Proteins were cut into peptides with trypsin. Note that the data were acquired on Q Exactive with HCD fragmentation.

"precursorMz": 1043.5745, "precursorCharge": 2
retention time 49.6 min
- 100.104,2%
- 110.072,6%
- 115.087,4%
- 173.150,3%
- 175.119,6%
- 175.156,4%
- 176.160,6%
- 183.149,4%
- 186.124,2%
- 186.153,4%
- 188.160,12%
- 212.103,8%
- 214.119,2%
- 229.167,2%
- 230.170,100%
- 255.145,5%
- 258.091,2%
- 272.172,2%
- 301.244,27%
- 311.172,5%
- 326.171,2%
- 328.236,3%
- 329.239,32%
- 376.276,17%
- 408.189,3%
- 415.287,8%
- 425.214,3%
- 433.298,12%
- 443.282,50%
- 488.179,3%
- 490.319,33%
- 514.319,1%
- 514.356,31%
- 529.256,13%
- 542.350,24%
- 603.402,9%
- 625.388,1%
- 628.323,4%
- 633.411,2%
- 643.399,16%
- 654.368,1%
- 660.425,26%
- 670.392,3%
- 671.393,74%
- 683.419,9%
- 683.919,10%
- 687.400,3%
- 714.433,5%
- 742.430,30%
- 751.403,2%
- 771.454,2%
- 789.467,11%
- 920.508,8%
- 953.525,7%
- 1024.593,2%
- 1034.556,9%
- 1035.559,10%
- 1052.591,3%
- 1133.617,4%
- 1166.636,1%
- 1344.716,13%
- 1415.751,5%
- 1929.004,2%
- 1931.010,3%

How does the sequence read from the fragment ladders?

Precursor neutral mass is 2085.134 Da (m/z 1043.5745, charge state 2+).

y series, reading in from the C-terminus, initial value water plus a proton (19.018):
y1 376.276: +357.258 = K(+229.16)
y2 433.298: +57.022 = G
y3 490.319: +57.021 = G
y4 603.402: +113.083 = L/I
y5 660.425: +57.023 = G
y6 789.467: +129.042 = E
y7 920.508: +131.041 = M
y8 1034.556: +114.048 = N
y9 1133.617: +99.061 = V
y11 1344.716: +211.099 = a mass that would fit N + P
y12 1415.751: +71.035 = A
Going from the last y ion to the whole peptide (MH+): 670.39 = residues left unassigned

b series, N-terminal end first, starting from the mass of a proton (1.007):
b1 329.239: +328.232 = V with the terminal +229.16
b2 443.282: +114.043 = N
b3 542.350: +99.068 = V
b4 671.393: +129.043 = E
b5 742.430: +71.037 = A
b7 953.525: +211.095 = a mass that would fit N + P
b8 1052.591: +99.066 = V
b9 1166.636: +114.045 = N

What the steps support is (tmt)-VNVEA[211.095]VNMEGLGGK(tmt); they leave the rest open. Each L may be isoleucine.

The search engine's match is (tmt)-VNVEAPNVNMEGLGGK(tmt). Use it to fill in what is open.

211.095: PN, 211.096 by calculation
Whole peptide: calculated 2085.129 Da, measured 2085.134.

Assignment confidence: firm, 99%
Labelled peaks: 186.12 is NV-CO internal, 212.10 is PN internal, 214.12 is NV internal, 230.17 is intact tag, 301.24 is a1, 311.17 is PNV internal, 329.24 is b1, 376.28 is y1, 415.29 is a2, 425.21 is PNVN internal, 433.30 is y2, 443.28 is b2, 490.32 is y3, 514.36 is a3, 542.35 is b3, 603.40 is y4, 643.40 is y5-NH3, 654.37 is b4-NH3, 660.43 is y5, 671.39 is b4, 714.43 is a5, 742.43 is b5, 771.45 is y6-H2O, 789.47 is y6, 920.51 is y7, 953.53 is b7, 1024.59 is a8, 1034.56 is y8, 1035.56 is b8-NH3, 1052.59 is b8, 1133.62 is y9, 1166.64 is b9, 1344.72 is y11, 1415.75 is y12